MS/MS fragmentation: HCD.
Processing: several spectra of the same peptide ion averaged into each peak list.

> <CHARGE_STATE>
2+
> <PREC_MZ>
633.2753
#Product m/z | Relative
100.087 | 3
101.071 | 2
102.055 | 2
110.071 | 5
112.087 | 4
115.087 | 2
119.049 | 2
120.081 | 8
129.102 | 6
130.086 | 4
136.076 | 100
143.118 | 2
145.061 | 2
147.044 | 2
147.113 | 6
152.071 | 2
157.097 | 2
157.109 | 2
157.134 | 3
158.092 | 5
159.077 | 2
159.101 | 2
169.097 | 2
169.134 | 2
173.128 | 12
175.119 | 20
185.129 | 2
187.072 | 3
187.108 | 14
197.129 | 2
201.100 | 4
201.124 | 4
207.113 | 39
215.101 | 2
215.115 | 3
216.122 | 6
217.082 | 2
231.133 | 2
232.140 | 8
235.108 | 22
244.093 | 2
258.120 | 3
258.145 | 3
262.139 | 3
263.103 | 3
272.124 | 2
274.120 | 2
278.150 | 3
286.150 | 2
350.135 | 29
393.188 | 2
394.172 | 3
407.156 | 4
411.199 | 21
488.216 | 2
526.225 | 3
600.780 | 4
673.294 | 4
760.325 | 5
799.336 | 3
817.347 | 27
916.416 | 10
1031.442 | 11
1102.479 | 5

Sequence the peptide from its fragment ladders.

Precursor m/z 633.2753, charge 2+, neutral mass 1264.536 Da.

y series, C-terminal end first, starting from the mass of water plus a proton (19.018):
y1 175.119: +156.101 = R
y2 232.140: +57.021 = G
y3 411.199: +179.059 = Y(+15.99)
y4 526.225: +115.026 = D
y5 673.294: +147.069 = F
y6 760.325: +87.031 = S
y7 817.347: +57.022 = G
y8 916.416: +99.069 = V
y9 1031.442: +115.026 = D
y10 1102.479: +71.037 = A
Spacing between the final y ion and MH+: 163.06 = Y

The b series goes from the N-terminus, and its starting value is a proton (1.007):
b2 235.108: +234.101 = maybe A + Y, or F + S, or H + P; order not shown
b3 350.135: +115.027 = D

Spectrum assigned to YADVGSFDY[+15.9949]GR (calc. 1264.536 Da).

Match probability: 0.99
Marked peaks:
112.087 → R-NH3 immonium
120.081 → F immonium
129.102 → int VG-CO
136.076 → Y immonium
145.061 → int GS
157.097 → int VG
157.109 → y_1-H2O
158.092 → y_1-NH3
159.077 → int AD-CO
175.119 → y_1
187.072 → int AD
187.108 → int DV-CO
207.113 → a_2
215.101 → int DV
215.115 → y_2-NH3
232.140 → y_2
235.108 → b_2
263.103 → int FD
272.124 → int DVG
350.135 → b_3
393.188 → y_3-H2O
394.172 → y_3-NH3
407.156 → int GSFD
411.199 → y_3
488.216 → b_5-H2O
526.225 → y_4
673.294 → y_5
760.325 → y_6
799.336 → y_7-H2O
817.347 → y_7
916.416 → y_8
1031.442 → y_9
1102.479 → y_10